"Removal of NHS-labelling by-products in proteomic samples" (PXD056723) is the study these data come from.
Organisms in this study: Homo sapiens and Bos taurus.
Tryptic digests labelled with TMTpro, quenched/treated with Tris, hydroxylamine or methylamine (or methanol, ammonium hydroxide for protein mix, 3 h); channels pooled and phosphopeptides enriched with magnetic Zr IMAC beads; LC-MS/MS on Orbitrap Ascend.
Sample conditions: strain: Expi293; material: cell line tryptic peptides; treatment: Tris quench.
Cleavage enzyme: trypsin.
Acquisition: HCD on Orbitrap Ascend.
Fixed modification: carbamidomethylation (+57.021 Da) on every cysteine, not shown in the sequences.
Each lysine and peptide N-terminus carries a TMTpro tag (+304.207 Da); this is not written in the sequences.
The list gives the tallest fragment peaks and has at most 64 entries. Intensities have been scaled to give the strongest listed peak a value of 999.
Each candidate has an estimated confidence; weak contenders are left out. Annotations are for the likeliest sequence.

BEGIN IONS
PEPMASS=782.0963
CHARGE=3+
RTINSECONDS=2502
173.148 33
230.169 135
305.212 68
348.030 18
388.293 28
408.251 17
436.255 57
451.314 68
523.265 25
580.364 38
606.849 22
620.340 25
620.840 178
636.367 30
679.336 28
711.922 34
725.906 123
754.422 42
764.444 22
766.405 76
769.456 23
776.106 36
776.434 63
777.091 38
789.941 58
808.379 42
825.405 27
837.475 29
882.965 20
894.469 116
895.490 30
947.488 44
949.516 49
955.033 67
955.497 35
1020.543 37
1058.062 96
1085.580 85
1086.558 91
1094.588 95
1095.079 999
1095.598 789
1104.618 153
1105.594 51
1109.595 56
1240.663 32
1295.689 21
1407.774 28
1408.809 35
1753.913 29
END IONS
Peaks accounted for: tag ion 305.212, a1 408.251, b1 436.255, y1 451.314, y2 580.364, b6²⁺ 620.840, b4 679.336, b8²⁺ 725.906, b9²⁺ 754.422, precursor-H2O³⁺ 776.106, precursor-NH3³⁺ 776.434, b10²⁺ 789.941, b5 808.379, y5 837.475, b12²⁺ 882.965, y6 894.469, b13²⁺ 947.488, y13²⁺ 955.033, y8 1104.618, b6 1240.663
Top hit: MGGEEKPIGAGEEK - near certain, 99%
Mods: only the fixed ones; Chemical formula: C83[13C]21H173N19[15N]6O32S; Precursor mass error: -10.9 ppm; Backbone bonds with an ion: 9 of 13; From protein: Threonine--tRNA ligase 1, cytoplasmic (TARS1, P26639); Order not shown by the fragments: G2-E4, P7-I8, G11-E12